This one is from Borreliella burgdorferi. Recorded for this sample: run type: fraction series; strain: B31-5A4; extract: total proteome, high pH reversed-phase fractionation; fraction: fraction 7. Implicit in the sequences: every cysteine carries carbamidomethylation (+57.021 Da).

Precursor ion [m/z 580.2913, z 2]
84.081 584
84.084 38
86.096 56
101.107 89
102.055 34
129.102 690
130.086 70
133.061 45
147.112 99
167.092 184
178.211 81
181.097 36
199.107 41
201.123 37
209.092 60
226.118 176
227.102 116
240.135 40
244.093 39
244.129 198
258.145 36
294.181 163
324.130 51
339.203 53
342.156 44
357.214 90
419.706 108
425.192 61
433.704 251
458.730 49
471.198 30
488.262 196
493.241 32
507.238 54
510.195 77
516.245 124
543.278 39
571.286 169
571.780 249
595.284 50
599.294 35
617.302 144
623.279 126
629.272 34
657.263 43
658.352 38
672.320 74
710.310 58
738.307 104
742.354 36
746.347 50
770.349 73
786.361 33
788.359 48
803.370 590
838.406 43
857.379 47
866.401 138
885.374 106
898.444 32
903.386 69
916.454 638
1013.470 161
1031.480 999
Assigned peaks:
  84.081 imm K-NH3
  86.096 imm L/I
  101.107 a1
  129.102 y1-H2O
  130.086 y1-NH3
  147.112 y1
  226.118 b2-H2O
  227.102 b2-NH3
  244.129 b2
  294.181 y2
  425.192 b7-NH3^2
  433.704 b7^2
  458.730 y7^2
  507.238 b8^2
  516.245 y8^2
  571.286 prec-H2O^2
  571.780 prec-NH3^2
  770.349 y6-H2O
  788.359 y6
  838.406 a7
  866.401 b7
  898.444 y7-H2O
  916.454 y7
  1013.470 b8
  1031.480 y8
Ranking:
#1 KDKS[Phospho]DIVFK - 98%
Chemical formula: C49H83N12O18P | Theoretical neutral mass: 1158.5686 Da | Bonds covered: 5 of 8 | Neutral mass: 1158.568 Da | Order not shown by the fragments: S4-V7